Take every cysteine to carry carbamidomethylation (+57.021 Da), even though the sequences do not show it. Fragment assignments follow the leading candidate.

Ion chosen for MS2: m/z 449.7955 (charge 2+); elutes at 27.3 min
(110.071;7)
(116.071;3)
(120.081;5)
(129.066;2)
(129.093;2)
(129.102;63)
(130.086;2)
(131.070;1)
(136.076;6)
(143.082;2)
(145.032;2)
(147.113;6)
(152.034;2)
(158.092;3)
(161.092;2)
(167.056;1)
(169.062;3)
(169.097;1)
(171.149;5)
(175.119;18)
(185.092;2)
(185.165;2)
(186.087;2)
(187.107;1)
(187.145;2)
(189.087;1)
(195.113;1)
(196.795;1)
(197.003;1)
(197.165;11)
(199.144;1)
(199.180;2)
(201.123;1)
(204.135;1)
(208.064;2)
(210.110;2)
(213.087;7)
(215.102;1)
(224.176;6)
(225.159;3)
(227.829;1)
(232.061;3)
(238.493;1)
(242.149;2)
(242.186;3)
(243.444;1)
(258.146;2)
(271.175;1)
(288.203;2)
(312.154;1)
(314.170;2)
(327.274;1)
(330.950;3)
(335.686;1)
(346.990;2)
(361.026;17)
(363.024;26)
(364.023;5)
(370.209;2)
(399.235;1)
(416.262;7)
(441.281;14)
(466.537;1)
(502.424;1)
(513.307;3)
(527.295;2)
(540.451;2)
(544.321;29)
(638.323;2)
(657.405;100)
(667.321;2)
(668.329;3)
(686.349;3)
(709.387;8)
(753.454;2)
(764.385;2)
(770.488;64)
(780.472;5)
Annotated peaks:
  158.092 y1-NH3
  175.119 y1
  224.176 b2-H2O
  225.159 b2-NH3
  242.149 int IQ
  242.186 b2
  271.175 y2-NH3
  288.203 y2
  327.274 a3
  370.209 int IQQ
  399.235 y3-NH3
  416.262 y3
  441.281 precursor-NH3(2+)
  527.295 y4-NH3
  544.321 y4
  657.405 y5
  770.488 y6
Top hit: KLIQQLR
Confidence in the match: probable
Calculated mass: 897.5760 Da; Cleavages seen: 6 of 6; Order taken from the database: none

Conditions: The biological source of the sample is Homo sapiens. The digestion used trypsin. MS2 fragmentation method: HCD.